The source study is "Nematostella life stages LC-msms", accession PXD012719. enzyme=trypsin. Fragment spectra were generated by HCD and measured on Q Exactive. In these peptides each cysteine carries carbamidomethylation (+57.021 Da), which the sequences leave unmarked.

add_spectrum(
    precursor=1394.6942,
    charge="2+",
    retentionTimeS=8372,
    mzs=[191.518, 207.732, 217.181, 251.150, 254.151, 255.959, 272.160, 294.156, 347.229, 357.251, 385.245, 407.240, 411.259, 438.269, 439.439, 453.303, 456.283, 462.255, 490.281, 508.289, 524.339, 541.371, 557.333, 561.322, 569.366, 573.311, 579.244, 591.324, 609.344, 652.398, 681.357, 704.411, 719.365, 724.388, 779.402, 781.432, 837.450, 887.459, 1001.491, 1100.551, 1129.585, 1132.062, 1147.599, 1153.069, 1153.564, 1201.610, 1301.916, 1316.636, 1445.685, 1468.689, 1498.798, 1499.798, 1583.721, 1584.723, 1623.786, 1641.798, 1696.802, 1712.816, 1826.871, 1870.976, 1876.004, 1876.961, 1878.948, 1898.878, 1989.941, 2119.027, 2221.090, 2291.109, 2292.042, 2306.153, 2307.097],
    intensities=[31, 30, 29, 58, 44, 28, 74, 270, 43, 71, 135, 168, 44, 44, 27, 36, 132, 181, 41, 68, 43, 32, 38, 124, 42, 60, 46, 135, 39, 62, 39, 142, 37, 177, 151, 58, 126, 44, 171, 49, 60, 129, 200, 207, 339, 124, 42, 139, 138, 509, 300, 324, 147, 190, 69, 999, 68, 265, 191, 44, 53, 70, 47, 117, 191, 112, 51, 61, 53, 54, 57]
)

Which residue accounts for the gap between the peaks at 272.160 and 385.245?
That is a gap of 113.085, so it matches leucine or isoleucine (L/I) (residue mass 113.084).

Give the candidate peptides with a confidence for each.
LTGLLATEYNAPVEDTVNYYVDSLK - fairly confident

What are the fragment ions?
347.229	y(3)
462.255	y(4)
561.322	y(5)
724.388	y(6)
887.459	y(7)
1001.491	y(8)
1100.551	y(9)
1201.610	y(10)
1316.636	y(11)
1445.685	y(12)
1641.798	y(14)
1826.871	y(16)
1989.941	y(17)
272.160	b(3)
385.245	b(4)
569.366	b(6)
1147.599	b(11)
1623.786	y(14)-18
254.151	b(3)-18
652.398	b(7)-18
1129.585	b(11)-18
357.251	a(4)
541.371	a(6)

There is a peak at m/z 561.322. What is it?
The annotation at m/z 561.322 is y(5), which stands for the last 5 residues (VDSLK), charge 1+.

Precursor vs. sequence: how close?
Calculation gives m/z 1394.7000, hence an error of -4.2 ppm.